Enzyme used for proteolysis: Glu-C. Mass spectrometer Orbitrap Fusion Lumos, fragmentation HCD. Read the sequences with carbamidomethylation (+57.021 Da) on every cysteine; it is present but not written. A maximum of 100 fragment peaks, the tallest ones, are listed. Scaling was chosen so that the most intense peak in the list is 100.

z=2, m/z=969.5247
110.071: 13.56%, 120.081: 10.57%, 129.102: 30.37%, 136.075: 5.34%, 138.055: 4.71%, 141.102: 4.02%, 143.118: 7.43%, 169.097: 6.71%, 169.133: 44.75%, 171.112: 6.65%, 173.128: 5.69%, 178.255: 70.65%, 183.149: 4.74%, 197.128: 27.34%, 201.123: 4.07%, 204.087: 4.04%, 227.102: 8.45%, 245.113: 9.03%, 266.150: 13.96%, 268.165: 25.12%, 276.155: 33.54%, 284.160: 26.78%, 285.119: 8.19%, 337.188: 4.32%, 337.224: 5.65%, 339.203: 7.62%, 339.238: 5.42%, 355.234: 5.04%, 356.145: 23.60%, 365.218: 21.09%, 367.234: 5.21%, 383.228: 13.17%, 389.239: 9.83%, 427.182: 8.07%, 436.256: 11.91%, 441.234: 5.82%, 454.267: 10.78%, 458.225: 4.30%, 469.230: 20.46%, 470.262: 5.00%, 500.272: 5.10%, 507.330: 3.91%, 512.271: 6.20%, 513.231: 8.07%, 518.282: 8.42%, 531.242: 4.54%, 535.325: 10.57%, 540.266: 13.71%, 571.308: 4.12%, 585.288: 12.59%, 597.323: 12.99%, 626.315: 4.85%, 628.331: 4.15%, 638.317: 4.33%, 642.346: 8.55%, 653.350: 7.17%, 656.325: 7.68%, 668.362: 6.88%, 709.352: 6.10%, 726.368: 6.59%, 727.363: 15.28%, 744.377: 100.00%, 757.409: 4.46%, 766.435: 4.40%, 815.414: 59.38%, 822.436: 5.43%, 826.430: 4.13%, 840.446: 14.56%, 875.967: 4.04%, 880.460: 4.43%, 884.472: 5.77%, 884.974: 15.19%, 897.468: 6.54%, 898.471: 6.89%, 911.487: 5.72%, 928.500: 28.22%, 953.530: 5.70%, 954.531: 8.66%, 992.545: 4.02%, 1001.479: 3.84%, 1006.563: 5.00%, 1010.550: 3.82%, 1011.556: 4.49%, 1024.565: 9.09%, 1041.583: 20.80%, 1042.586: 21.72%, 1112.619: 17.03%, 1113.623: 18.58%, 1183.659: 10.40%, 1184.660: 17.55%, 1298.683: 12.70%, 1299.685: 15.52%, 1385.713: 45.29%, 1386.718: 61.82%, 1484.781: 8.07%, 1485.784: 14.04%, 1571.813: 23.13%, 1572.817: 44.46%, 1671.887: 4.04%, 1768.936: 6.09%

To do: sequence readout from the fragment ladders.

With a charge of 2+, the precursor at m/z 969.5247 amounts to 1937.035 Da as a neutral molecule.

Start at 19.018 (water plus a proton) and follow the y series from the C-terminus:
y2 276.155: +257.137 = maybe E + K, or R + T; order not shown
y3 389.239: +113.084 = L/I
y4 518.282: +129.043 = E
y6 744.377: +226.095 = maybe E + P; order not shown
y7 815.414: +71.037 = A
y8 928.500: +113.086 = L/I
y9 1041.583: +113.083 = L/I
y10 1112.619: +71.036 = A
y11 1183.659: +71.040 = A
y12 1298.683: +115.024 = D
y13 1385.713: +87.030 = S
y14 1484.781: +99.068 = V
y15 1571.813: +87.032 = S
How far from the last y ion to MH+? 366.23 = a gap, not read here

The b-ion series, read from the N-terminus, with a start of 1.007 (one proton):
b2 171.112: +170.105 = maybe A + V, or G + L/I; order not shown
b3 268.165: +97.053 = P
b4 367.234: +99.069 = V
b5 454.267: +87.033 = S
b? 826.430: +372.163 = a gap consistent with W + W
b? 897.468: +71.038 = A
b? 1010.550: +113.082 = L/I

So far the sequence reads [170.105 Da]PVSVSDAALLA[226.095 Da]EL[257.137 Da], with masses in place of the unread parts. Leu and Ile weigh the same, so both are written L.

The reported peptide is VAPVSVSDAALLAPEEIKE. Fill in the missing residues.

VA accounts for the 170.105 gap (calc. 170.106).
PE accounts for the 226.095 gap (calc. 226.095).
KE accounts for the 257.137 gap (calc. 257.138).
The peptide's calculated mass is 1937.036 Da.

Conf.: 0.99
Matched peaks: 276.155 (y(2)), 389.239 (y(3)), 518.282 (y(4)), 744.377 (y(6)), 815.414 (y(7)), 928.500 (y(8)), 1041.583 (y(9)), 1112.619 (y(10)), 1183.659 (y(11)), 1298.683 (y(12)), 1385.713 (y(13)), 1484.781 (y(14)), 1571.813 (y(15)), 884.472 (y(17)^2+), 171.112 (b(2)), 268.165 (b(3)), 367.234 (b(4)), 454.267 (b(5)), 826.430 (b(9)), 897.468 (b(10)), 1010.550 (b(11)), 500.272 (y(4)-H2O), 726.368 (y(6)-H2O), 1024.565 (y(9)-NH3), 436.256 (b(5)-H2O), 535.325 (b(6)-H2O), 992.545 (b(11)-H2O), 143.118 (a(2)), 339.238 (a(4)), 266.150 (PVS-H2O internal), 284.160 (PVS internal), 356.145 (PEE internal), 383.228 (PVSV internal), 427.182 (APEE internal), 469.230 (PEEI internal), 470.262 (PVSVS internal), 585.288 (PVSVSD internal), 597.323 (PEEIK internal), 898.471 (b(10) M+1), 1011.556 (b(11) M+1), 1042.586 (y(9) M+1), 1113.623 (y(10) M+1), 1299.685 (y(12) M+1), 1386.718 (y(13) M+1), 1485.784 (y(14) M+1)